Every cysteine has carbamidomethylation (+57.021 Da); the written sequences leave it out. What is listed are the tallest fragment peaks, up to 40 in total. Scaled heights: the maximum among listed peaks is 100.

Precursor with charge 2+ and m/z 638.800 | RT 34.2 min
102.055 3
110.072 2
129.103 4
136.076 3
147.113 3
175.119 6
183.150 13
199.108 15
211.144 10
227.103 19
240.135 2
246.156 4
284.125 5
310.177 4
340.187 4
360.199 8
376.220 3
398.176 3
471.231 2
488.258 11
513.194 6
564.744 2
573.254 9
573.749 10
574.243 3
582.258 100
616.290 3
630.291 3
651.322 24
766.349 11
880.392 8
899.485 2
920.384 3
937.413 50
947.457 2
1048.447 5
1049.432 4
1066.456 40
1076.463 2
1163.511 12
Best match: LPEGNDYQNAR
Estimated confidence: 99%
Molecular formula: C53H81N17O20
Theoretical neutral mass: 1275.5844 Da
Share of listed intensity explained: 92%
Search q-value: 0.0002
From protein: transketolase (tkt, D8DYQ1)
Organism: Segatella baroniae
Observed mass: 1275.585 Da
Interpreted peaks: 102.055 -> Imm-E; 136.076 -> Imm-Y; 175.119 -> y1+; 183.150 -> a2+; 199.108 -> PE-CO internal; 211.144 -> b2+; 227.103 -> PE internal; 246.156 -> y2+; 284.125 -> PEG internal; 340.187 -> b3+; 360.199 -> y3+; 471.231 -> y4-NH3+; 488.258 -> y4+; 513.194 -> PEGND internal; 573.254 -> y10-H2O++; 573.749 -> y10-NH3++; 582.258 -> y10++; 630.291 -> parent-NH3++; 651.322 -> y5+; 766.349 -> y6+; 880.392 -> y7+; 920.384 -> y8-NH3+; 937.413 -> y8+; 1048.447 -> y9-H2O+; 1049.432 -> y9-NH3+; 1066.456 -> y9+; 1163.511 -> y10+

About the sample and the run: Taxonomy: Segatella baroniae B14. Sample details: strain: B14; material: cells; medium: M2-B. Digestion was done with trypsin. Fragmentation was carried out by HCD, with Q Exactive HF as the instrument.